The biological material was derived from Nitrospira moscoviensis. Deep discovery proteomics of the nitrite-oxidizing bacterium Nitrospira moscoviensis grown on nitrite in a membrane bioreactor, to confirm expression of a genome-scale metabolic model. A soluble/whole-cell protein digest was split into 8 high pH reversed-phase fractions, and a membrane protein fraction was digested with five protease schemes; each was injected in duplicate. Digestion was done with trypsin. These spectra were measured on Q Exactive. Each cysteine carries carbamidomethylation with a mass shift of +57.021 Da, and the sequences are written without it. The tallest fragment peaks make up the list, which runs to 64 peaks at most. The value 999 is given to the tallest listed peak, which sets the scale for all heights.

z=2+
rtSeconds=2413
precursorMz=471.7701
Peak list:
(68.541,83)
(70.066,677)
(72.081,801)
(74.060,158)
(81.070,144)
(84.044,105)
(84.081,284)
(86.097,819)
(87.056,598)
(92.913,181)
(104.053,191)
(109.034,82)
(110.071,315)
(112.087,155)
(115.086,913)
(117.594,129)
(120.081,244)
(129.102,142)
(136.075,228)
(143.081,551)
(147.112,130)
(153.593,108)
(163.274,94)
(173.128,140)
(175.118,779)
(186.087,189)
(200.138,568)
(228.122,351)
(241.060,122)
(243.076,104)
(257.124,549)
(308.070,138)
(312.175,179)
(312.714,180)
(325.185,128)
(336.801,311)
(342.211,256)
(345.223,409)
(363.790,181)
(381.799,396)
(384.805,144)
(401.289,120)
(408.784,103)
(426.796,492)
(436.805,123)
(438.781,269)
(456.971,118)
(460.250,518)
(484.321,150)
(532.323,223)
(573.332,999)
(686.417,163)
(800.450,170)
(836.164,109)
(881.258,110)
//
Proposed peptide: AANILDVAR
Conf.: 99%
Competing matches: -
Mods: none; Chemical formula: C40H71N13O13; Precursor error: -4.0 ppm; Explained intensity: 47%; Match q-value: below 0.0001; Protein: NADH-quinone oxidoreductase, subunits C and D (nuoCD, A0A0K2G8R0); Position in protein: 34-42; Taxon: Nitrospira moscoviensis; Order not shown by the fragments: V7-A8
Marked peaks: immonium V = 72.081, immonium L/I = 86.097, immonium N = 87.056, immonium R-NH3 = 112.087, a2 = 115.086, b2 = 143.081, y1 = 175.118, internal AN = 186.087, b3 = 257.124, y3 = 345.223, y4 = 460.250, y5 = 573.332, y6 = 686.417